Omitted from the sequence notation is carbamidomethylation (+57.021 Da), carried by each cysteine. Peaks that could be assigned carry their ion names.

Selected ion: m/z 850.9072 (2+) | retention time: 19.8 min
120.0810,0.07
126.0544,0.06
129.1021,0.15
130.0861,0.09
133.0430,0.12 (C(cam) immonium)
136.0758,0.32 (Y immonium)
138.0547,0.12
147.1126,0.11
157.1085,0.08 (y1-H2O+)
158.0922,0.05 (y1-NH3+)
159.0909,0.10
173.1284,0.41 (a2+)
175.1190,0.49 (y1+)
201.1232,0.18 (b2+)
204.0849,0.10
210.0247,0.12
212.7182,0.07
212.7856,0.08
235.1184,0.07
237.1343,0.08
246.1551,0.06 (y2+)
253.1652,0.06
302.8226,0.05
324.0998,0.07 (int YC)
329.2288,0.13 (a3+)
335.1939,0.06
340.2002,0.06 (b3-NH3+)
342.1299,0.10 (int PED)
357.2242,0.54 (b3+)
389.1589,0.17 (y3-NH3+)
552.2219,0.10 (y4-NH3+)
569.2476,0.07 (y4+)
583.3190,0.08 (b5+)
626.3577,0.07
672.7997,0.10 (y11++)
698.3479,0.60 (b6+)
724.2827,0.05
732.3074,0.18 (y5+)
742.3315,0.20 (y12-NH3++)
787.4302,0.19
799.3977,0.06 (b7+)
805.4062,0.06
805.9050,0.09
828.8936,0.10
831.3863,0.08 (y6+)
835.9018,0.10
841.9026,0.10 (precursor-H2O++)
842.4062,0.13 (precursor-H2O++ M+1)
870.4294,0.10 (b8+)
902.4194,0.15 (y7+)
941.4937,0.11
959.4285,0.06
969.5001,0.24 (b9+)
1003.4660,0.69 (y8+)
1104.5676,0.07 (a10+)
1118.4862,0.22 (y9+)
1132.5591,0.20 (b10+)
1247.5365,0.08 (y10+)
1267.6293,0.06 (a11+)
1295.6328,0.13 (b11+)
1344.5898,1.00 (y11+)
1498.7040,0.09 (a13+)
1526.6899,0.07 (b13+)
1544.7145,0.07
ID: SLRPEDTAVYYCAR
Chance of being right: 99%
Runners-up: -
Calculated monoisotopic mass: 1699.7988 Da; Matched intensity: 77%; Precursor neutral mass: 1699.800 Da; Termini: one end was not made by the enzyme

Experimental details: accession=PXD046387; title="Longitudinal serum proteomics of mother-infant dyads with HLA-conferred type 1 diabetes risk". Origin (species): Homo sapiens. Conditions of this sample: material: cord blood serum; clinical group: HLA-conferred type 1 diabetes risk; time: birth. Digestion protease: trypsin. Instrument used: Q Exactive HF. Fragmentation used: HCD.